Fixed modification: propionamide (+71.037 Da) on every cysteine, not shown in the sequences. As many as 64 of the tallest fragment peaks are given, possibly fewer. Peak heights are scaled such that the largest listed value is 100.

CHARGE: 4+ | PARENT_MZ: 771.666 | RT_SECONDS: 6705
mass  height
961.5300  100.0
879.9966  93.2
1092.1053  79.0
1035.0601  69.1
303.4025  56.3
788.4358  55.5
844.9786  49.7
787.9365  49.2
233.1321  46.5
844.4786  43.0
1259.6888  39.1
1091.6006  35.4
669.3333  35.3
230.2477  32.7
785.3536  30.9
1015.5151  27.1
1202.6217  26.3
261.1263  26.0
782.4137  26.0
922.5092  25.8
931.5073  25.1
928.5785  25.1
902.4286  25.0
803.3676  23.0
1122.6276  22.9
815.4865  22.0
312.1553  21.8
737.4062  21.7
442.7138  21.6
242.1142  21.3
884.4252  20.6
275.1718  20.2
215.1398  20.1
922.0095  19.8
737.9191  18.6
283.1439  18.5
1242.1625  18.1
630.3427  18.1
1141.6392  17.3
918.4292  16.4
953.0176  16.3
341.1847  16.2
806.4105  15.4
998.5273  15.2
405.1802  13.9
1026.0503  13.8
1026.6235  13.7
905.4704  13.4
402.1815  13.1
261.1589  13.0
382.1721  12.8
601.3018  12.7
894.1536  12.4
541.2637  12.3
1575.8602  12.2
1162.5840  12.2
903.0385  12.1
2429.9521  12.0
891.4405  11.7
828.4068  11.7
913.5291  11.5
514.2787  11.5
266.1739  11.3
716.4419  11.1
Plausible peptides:
- M[Oxidation]LGSPVDSVLFYAITTLHNLLLHQEGAK (0.99)
Mods: oxidation on M1
Theoretical neutral mass: 3082.6161 Da
Explained intensity: 69%
Cleavages seen: 17 of 27
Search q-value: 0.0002
Protein match: Catenin beta-1 (CTNNB1, P35222)
Residues: 243-270
Protein's organism: Homo sapiens
Observed mass: 3082.635 Da
Order taken from the database: M1-L2, G3-S4, P5-V6, D7-S8, T16-L17, N19-L21, H23-Q24, G26-K28
Annotation:
275.1718	y3 +GAK
669.3333	y6 +HQE
782.4137	y7 +L
1122.6276	y10 +NLL
1259.6888	y11 +H
630.3427	y11++
737.4062	y13++ +TL
787.9365	y14++ +T
844.4786	y15++ +I
879.9966	y16++ +A
961.5300	y17++ +Y
1035.0601	y18++ +F
1091.6006	y19++ +L
1242.1625	y22++ +DSV
261.1263	b2 +M[Oxidation]L
405.1802	b4 +GS
601.3018	b6 +PV
803.3676	b8 +DS
902.4286	b9 +V
1015.5151	b10 +L
1162.5840	b11 +F
894.1536	b24+++
953.0176	y17-NH3++
1026.0503	y18-H2O++
341.1847	b4-CH4SO
785.3536	b8-H2O
884.4252	b9-H2O
233.1321	a2
215.1398	int(IT)
242.1142	int(GSP)
261.1589	int(LF)
312.1553	int(PVD)
788.4358	y14++ 13C
844.9786	y15++ 13C
1092.1053	y19++ 13C

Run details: Taxonomy: Homo sapiens. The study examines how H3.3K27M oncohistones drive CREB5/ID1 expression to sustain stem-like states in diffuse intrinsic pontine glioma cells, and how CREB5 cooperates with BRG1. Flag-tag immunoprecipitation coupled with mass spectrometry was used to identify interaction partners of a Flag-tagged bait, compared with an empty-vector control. Sample details: material: anti-Flag immunoprecipitate from whole-cell lysate; extract: Flag affinity pull-down, SDS-PAGE gel bands. Digestion of the proteins employed trypsin. MS2 spectra: HCD, acquired on Q Exactive HF.